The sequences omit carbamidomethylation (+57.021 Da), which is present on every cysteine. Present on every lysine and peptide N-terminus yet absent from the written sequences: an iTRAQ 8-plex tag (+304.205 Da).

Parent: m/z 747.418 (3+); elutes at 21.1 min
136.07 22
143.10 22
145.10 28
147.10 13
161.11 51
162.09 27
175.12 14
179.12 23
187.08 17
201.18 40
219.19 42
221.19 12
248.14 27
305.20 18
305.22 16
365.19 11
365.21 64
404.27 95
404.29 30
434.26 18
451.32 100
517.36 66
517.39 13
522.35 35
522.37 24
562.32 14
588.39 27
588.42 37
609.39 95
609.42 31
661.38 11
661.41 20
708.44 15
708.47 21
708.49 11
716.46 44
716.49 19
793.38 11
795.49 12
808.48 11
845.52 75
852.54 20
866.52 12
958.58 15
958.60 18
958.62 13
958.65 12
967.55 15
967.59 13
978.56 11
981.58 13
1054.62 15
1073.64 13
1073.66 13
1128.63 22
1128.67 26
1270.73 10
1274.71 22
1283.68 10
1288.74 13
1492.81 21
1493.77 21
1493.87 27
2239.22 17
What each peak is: y3^2 = 305.20; b1 = 404.27; y1 = 451.32; b2 = 517.36; y2 = 522.35; b3 = 588.39; y3 = 609.39; y4 = 708.47; b4 = 716.46; y5 = 795.49; b5 = 845.52; b6 = 958.58; b9 = 1274.71
Possible sequences:
  VIAQEIDNSNGSVSAK, 99%
PTMs: only the fixed ones
Theoretical neutral mass: 2239.2269 Da
Explained intensity: 38%
Bonds covered: 12 of 15
Stretches of unproven order: D7-S9, N10-G11

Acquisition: The biological material was derived from Arachis hypogaea. Recorded for this sample: run type: fraction series; material: shell; extract: high-pH reversed-phase peptide fraction; itraq channels: mixed treatment conditions. Digestion: trypsin. The data come from TripleTOF 5600.